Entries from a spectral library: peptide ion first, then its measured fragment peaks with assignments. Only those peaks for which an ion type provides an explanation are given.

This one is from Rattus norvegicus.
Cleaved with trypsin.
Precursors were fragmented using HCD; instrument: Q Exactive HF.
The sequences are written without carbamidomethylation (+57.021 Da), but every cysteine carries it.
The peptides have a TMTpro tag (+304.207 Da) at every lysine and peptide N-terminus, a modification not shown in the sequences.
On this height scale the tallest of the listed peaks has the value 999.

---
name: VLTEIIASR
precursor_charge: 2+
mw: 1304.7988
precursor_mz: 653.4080
peakList:
  158.093: 256  # y_1-NH3
  175.119: 999  # y_1
  245.124: 187  # y_2-NH3
  262.151: 120  # y_2
  271.177: 69  # y_5-H2O²⁺
  305.215: 556  # intact tag
  316.162: 134  # y_3-NH3
  326.171: 177  # internal LTE-H2O
  333.189: 132  # y_3
  344.182: 293  # internal LTE
  376.288: 284  # a_1
  404.283: 522  # b_1
  446.273: 127  # y_4
  457.266: 222  # internal LTEI
  517.368: 238  # b_2
  559.357: 491  # y_5
  600.405: 102  # b_3-H2O
  618.416: 179  # b_3
  688.399: 89  # y_6
  729.449: 88  # b_4-H2O
  747.459: 724  # b_4
  789.448: 149  # y_7
  860.543: 298  # b_5
  902.532: 295  # y_8
  973.626: 63  # b_6
Posterior probability: 0.99

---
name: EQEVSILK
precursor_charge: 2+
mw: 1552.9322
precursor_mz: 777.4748
peakList:
  258.108: 90  # internal QE
  305.214: 513  # intact tag
  357.177: 83  # internal QEV
  406.262: 170  # a_1
  434.257: 552  # b_1
  451.320: 999  # y_1
  534.321: 76  # a_2
  562.316: 288  # b_2
  564.404: 421  # y_2
  663.364: 187  # a_3
  677.488: 126  # y_3
  691.358: 750  # b_3
  762.431: 151  # a_4
  764.521: 281  # y_4
  790.427: 342  # b_4
  859.449: 280  # b_5-H2O
  863.588: 88  # y_5
  877.459: 448  # b_5
  962.547: 55  # a_6
  972.533: 179  # b_6-H2O
  990.543: 207  # b_6
  1103.624: 139  # b_7
  1120.687: 53  # y_7
Posterior probability: 0.99